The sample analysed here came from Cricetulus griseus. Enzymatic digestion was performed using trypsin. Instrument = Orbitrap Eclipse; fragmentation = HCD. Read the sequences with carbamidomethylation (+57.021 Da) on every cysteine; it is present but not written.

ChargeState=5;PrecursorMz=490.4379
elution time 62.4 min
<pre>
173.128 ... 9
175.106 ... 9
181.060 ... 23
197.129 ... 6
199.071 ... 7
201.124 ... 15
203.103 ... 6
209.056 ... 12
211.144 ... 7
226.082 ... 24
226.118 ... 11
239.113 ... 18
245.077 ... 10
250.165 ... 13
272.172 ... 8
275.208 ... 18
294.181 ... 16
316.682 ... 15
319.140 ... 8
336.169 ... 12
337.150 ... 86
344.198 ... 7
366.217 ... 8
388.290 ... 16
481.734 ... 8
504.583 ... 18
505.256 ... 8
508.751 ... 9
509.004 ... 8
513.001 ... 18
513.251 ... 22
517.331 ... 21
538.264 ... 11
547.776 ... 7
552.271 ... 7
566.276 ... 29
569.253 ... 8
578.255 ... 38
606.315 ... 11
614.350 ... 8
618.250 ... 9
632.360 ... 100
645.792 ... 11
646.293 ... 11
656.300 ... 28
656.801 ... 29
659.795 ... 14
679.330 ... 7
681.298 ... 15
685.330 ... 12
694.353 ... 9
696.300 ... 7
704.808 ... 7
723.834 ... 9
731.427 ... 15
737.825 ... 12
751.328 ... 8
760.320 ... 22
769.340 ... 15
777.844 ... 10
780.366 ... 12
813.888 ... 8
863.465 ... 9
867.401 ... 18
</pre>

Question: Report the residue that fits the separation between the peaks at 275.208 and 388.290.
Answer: A gap of 113.082 fits leucine or isoleucine (L/I), residue mass 113.084.

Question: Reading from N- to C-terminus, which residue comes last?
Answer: Residue: lysine (K).

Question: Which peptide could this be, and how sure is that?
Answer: ENGVTHAIDYHTTDYVDEIKK (0.99)

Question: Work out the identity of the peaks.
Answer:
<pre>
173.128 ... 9 ?
175.106 ... 9 ?
181.060 ... 23 ?
197.129 ... 6 ?
199.071 ... 7 ?
201.124 ... 15 ?
203.103 ... 6 ?
209.056 ... 12 ?
211.144 ... 7 ?
226.082 ... 24 b2-H2O
226.118 ... 11 ?
239.113 ... 18 ?
245.077 ... 10 ?
250.165 ... 13 y4-H2O^2+
272.172 ... 8 ?
275.208 ... 18 y2
294.181 ... 16 ?
316.682 ... 15 y5^2+
319.140 ... 8 ?
336.169 ... 12 ?
337.150 ... 86 ?
344.198 ... 7 ?
366.217 ... 8 y6^2+
388.290 ... 16 y3
481.734 ... 8 ?
504.583 ... 18 y12^3+
505.256 ... 8 y8^2+
508.751 ... 9 ?
509.004 ... 8 ?
513.001 ... 18 ?
513.251 ... 22 ?
517.331 ... 21 y4
538.264 ... 11 ?
547.776 ... 7 ?
552.271 ... 7 ?
566.276 ... 29 ?
569.253 ... 8 ?
578.255 ... 38 ?
606.315 ... 11 y10^2+
614.350 ... 8 y5-H2O
618.250 ... 9 ?
632.360 ... 100 y5
645.792 ... 11 ?
646.293 ... 11 ?
656.300 ... 28 ?
656.801 ... 29 ?
659.795 ... 14 ?
679.330 ... 7 ?
681.298 ... 15 ?
685.330 ... 12 ?
694.353 ... 9 ?
696.300 ... 7 ?
704.808 ... 7 ?
723.834 ... 9 ?
731.427 ... 15 y6
737.825 ... 12 ?
751.328 ... 8 ?
760.320 ... 22 ?
769.340 ... 15 b14-NH3^2+
777.844 ... 10 b14^2+
780.366 ... 12 ?
813.888 ... 8 y13^2+
863.465 ... 9 ?
867.401 ... 18 ?
</pre>

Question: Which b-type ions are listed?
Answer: b14.

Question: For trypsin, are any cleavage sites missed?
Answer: 1 missed, following K20.

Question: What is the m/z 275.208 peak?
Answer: m/z 275.208: y2, the last 2 residues (KK), charge 1+.

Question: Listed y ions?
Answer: y2, y3, y4, y5, y6, y8, y10, y12 and y13.